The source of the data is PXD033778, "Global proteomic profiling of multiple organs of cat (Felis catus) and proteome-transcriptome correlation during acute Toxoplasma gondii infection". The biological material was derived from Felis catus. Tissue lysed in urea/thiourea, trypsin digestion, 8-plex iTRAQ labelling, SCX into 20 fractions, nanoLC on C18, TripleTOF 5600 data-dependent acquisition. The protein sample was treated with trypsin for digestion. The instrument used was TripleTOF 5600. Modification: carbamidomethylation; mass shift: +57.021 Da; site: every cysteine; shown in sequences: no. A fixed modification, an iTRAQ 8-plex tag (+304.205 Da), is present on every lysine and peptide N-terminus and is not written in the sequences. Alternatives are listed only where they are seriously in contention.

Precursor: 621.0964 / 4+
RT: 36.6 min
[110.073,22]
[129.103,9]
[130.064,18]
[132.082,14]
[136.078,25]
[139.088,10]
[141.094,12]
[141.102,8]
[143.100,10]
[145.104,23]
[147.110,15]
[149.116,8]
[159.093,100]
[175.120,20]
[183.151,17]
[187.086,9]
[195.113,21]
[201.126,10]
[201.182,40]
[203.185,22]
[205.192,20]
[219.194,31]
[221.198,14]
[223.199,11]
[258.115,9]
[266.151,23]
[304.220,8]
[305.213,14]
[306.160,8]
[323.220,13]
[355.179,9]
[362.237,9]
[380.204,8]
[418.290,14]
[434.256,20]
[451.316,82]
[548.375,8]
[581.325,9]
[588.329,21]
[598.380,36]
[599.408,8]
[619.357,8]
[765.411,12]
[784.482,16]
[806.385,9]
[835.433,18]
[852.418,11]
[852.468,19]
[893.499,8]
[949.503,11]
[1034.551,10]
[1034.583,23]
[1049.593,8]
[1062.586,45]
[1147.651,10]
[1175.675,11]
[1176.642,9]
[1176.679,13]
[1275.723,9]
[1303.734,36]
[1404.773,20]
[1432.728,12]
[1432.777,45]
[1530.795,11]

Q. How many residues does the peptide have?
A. Number of residues: 15.

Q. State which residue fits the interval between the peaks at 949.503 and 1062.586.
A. The peaks are 113.083 apart, matching leucine or isoleucine (L/I) with residue mass 113.084.

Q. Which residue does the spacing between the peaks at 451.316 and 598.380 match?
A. The distance between the peaks is 147.064, which fits the residue mass of phenylalanine (F), 147.068.

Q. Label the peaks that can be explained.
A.
451.316 y1
598.380 y2
1049.593 y6
434.256 b1
581.325 b2
852.468 b4
949.503 b5
1062.586 b6
1175.675 b7
588.329 b7²⁺
1303.734 b8
1432.777 b9
765.411 b10²⁺
835.433 b4-NH3
1404.773 a9
195.113 internal-PP
266.151 internal-PPA
159.093 W immonium
305.213 cleaved tag
1176.679 b7 M+1

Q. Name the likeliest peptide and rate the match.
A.
1. EFRDPLLQEPPAWFK: 0.99

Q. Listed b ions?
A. b1, b2, b4, b5, b6, b7, b8, b9 and b10.

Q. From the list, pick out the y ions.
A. y1, y2 and y6.

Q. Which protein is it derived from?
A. EXPERA domain-containing protein (RSPH9, A0ABI8A412), residues 190 to 204.